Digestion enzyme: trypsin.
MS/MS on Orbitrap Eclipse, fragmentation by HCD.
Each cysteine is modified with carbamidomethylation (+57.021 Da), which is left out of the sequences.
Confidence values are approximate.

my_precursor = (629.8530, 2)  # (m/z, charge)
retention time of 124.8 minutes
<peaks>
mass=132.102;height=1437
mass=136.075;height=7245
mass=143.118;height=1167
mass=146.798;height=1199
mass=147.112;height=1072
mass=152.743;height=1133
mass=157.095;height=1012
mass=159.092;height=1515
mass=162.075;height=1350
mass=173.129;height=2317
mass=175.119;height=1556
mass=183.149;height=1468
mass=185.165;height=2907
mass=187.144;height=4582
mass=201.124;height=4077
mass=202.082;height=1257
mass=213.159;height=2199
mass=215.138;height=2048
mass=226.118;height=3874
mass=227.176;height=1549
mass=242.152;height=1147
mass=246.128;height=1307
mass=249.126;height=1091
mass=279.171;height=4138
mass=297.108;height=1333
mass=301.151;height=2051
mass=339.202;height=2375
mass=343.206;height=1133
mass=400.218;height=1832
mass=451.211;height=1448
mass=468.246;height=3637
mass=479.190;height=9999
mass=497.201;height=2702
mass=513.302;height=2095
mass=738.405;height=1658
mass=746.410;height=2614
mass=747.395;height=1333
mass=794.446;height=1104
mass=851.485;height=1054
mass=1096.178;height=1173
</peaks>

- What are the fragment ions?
  132.10: y1 +L | 279.17: y2 +F | 746.41: y6 | 213.16: b2 +IV | 513.30: b5 +SNV | 738.41: b7 +PQ | 851.49: b8 +L | 185.17: a2 | 301.15: int VSN | 339.20: int PQL | 400.22: int VSNV | 468.25: int PQLE

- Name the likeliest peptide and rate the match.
  IVSNVPQLEFL
Chance of being right: 0.99
Next best: none

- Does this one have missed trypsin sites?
  Missed cleavages: none.

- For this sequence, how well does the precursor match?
  The calculated m/z comes out at 629.8557, for an error of -4.3 ppm.

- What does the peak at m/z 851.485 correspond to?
  The ion at m/z 851.485 is b8, corresponding to the first 8 residues (IVSNVPQL), charge 1+.

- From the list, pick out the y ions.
  y1, y2 and y6.